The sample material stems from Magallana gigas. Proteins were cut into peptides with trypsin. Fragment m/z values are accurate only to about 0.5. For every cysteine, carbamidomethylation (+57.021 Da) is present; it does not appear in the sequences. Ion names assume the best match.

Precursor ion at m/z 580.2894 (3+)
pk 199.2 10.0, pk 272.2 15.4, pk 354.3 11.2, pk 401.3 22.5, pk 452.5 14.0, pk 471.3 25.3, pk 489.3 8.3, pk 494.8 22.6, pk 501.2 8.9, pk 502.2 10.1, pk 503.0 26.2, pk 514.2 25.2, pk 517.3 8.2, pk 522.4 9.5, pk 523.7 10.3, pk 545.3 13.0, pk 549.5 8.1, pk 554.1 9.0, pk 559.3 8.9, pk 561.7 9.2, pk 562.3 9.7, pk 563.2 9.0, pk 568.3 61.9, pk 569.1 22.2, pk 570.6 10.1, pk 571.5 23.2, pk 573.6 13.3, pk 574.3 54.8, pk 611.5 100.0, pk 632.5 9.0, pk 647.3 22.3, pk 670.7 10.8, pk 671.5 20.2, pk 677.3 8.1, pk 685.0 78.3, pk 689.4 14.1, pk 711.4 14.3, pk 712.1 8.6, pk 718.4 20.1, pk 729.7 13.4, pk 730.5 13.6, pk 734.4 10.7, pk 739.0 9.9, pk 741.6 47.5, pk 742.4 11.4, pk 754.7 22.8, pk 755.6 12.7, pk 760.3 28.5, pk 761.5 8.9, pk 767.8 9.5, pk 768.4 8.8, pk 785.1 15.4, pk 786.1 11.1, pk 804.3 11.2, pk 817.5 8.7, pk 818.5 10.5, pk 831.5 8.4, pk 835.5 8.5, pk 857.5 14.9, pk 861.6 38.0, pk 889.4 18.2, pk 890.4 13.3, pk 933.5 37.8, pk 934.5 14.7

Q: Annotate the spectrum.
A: 517.3 = y4, 632.5 = y5 +D, 568.3 = y9^2, 611.5 = y10^2 +S, 685.0 = y11^2 +F, 741.6 = y12^2 +L, 718.4 = b6-H2O, 574.3 = prec-H2O^3

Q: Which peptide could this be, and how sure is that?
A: QELFSMLEEDELKK
Confidence in the match: 99%

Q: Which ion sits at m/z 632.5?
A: The signal at m/z 632.5 is annotated y5: the last 5 residues (DELKK), charge 1+.

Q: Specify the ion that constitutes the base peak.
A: m/z 611.5 is y10^2: the last 10 residues (SMLEEDELKK), charge 2+.

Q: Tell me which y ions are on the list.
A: y4, y5, y9, y10, y11 and y12.

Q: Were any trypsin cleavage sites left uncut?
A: The count is 1, after K13.